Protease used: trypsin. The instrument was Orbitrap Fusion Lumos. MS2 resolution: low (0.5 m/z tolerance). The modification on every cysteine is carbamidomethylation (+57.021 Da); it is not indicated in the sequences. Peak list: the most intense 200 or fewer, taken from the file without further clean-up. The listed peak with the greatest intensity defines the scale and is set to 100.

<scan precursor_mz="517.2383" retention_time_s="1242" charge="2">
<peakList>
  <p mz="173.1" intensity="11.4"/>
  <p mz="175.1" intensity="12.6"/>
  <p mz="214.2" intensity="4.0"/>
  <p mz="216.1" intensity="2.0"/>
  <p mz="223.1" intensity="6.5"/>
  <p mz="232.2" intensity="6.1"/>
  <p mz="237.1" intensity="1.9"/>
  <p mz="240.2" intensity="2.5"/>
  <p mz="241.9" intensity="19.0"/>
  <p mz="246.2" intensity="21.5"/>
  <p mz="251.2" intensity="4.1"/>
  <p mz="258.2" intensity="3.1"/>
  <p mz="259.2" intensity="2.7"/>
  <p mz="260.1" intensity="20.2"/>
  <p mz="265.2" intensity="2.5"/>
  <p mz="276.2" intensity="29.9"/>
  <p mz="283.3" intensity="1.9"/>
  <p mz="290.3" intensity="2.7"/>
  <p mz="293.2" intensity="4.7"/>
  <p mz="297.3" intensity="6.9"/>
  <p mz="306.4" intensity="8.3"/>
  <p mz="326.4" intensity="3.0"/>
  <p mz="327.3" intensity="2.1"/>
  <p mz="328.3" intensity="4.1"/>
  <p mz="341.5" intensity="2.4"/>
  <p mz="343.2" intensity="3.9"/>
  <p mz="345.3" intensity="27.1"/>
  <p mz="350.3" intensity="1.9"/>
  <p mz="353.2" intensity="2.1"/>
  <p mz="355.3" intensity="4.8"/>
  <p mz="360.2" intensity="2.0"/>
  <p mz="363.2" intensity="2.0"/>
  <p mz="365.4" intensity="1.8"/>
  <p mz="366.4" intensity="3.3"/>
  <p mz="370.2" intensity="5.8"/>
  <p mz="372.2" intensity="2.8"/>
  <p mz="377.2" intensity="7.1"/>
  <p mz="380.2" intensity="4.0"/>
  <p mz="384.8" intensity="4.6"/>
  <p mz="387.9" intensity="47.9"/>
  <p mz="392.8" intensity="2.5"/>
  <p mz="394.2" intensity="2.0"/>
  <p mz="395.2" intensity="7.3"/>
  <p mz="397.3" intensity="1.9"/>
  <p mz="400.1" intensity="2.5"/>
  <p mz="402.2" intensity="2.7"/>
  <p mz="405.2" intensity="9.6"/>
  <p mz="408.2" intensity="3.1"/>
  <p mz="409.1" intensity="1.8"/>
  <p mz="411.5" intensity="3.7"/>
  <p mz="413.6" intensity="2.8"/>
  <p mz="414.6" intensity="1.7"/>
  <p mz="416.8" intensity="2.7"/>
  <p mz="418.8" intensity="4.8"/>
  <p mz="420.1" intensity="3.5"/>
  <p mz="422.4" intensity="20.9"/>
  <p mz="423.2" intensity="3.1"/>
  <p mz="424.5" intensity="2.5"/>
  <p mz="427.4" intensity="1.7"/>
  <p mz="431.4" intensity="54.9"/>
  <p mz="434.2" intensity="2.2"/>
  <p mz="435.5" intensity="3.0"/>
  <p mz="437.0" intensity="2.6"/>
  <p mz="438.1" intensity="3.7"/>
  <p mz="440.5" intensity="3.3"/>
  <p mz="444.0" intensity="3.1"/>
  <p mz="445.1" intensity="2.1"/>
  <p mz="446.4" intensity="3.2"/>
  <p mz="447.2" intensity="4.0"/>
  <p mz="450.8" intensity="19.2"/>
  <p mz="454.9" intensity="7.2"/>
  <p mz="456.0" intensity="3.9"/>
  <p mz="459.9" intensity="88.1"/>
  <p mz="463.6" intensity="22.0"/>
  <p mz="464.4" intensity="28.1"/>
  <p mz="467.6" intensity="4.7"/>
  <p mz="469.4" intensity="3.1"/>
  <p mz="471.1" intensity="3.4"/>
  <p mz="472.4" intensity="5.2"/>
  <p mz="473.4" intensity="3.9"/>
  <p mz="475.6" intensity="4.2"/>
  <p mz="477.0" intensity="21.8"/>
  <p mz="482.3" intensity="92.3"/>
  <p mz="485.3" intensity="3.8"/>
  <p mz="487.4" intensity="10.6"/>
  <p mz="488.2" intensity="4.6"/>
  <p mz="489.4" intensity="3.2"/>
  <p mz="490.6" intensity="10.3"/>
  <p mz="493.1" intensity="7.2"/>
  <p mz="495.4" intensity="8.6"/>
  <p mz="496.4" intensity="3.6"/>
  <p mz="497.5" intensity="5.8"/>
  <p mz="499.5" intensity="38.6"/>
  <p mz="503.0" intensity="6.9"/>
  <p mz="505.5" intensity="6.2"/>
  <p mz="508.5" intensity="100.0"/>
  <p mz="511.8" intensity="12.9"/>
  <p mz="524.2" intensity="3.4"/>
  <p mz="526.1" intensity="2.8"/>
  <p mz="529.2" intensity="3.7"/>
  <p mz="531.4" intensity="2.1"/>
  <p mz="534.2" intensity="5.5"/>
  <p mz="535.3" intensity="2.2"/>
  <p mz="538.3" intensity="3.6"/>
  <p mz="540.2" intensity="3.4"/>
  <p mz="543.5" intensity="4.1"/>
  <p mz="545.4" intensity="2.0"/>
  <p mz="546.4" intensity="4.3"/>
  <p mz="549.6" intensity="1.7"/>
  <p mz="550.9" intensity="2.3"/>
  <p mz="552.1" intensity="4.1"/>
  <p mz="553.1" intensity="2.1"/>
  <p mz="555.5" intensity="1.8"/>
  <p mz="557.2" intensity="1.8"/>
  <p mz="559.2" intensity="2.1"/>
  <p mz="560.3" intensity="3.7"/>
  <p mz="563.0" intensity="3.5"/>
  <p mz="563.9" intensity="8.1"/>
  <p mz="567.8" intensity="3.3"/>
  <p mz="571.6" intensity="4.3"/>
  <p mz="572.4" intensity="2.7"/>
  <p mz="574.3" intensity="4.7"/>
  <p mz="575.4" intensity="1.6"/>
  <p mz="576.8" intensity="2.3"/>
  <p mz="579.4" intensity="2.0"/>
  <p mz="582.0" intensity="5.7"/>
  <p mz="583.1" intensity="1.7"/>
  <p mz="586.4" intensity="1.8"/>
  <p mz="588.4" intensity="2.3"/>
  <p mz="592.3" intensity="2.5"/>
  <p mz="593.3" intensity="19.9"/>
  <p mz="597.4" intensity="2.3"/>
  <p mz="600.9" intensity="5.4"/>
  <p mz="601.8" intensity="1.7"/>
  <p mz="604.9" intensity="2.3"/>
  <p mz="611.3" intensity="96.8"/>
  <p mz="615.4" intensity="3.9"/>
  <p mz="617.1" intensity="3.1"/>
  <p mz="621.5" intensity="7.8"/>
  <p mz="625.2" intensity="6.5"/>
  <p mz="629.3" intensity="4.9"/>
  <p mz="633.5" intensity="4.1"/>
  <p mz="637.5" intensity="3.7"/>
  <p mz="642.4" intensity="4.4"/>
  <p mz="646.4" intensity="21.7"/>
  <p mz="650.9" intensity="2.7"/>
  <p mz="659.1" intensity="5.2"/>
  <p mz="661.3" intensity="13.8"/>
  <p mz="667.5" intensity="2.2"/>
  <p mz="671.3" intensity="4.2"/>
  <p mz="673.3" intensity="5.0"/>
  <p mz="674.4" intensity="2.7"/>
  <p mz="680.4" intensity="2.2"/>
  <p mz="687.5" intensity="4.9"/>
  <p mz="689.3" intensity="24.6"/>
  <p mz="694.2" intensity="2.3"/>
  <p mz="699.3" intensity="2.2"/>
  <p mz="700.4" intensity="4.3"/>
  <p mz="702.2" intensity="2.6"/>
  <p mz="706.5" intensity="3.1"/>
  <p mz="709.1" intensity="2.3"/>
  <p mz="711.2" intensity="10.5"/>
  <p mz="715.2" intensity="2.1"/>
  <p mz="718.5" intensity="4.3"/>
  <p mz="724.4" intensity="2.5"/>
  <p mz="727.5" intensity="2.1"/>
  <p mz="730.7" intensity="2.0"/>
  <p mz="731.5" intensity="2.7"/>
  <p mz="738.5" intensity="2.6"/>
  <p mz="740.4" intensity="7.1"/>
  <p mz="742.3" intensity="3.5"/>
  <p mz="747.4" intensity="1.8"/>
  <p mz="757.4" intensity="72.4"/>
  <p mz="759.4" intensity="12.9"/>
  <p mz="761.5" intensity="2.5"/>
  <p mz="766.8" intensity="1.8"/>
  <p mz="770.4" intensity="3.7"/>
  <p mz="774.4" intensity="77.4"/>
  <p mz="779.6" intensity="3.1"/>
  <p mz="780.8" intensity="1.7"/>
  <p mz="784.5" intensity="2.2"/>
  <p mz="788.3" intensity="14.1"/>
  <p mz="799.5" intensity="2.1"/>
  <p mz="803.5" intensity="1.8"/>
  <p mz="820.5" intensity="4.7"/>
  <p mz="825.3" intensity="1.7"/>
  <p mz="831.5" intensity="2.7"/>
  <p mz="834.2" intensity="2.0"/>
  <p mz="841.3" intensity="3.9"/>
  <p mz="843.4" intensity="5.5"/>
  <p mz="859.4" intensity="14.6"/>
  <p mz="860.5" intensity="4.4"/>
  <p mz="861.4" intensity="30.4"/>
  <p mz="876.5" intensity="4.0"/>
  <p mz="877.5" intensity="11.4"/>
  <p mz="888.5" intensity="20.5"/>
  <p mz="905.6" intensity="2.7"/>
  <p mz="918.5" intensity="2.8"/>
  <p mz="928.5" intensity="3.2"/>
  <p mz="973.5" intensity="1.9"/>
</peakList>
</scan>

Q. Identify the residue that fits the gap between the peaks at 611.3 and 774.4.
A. The residue matching the gap of 163.1 is tyrosine (Y), residue mass 163.1.

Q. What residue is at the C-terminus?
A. Residue: arginine (R).

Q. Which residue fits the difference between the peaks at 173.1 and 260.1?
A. Gap: 87.0 | Match: serine (S) | Residue mass: 87.0

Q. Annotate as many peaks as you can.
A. 175.1 [y1 +R], 246.2 [y2 +A], 345.3 [y3 +V], 482.3 [y4 +H], 241.9 [y4^2+], 611.3 [y5 +E], 306.4 [y5^2+], 774.4 [y6 +Y], 387.9 [y6^2+], 861.4 [y7 +S], 431.4 [y7^2+], 918.5 [y8 +G], 459.9 [y8^2+], 173.1 [b2 +DG], 260.1 [b3 +S], 689.3 [b6 +YEH], 788.3 [b7 +V], 859.4 [b8 +A], 593.3 [y5-H2O], 757.4 [y6-NH3], 843.4 [y7-H2O], 422.4 [y7-H2O^2+], 450.8 [y8-H2O^2+], 405.2 [b4-H2O], 534.2 [b5-H2O], 841.3 [b8-H2O], 661.3 [a6], 508.5 [prec-H2O^2+], 535.3 [b5-H2O iso1], 860.5 [b8 iso1]

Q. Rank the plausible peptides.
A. DGSYEHVAR, probability 99%

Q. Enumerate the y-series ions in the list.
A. y1, y2, y3, y4, y5, y6, y7 and y8.

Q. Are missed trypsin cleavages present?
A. None.

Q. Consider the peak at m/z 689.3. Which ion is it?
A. m/z: 689.3 | Ion: b6 | Description: the first 6 residues (DGSYEH), charge 1+

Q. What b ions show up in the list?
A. b2, b3, b6, b7 and b8.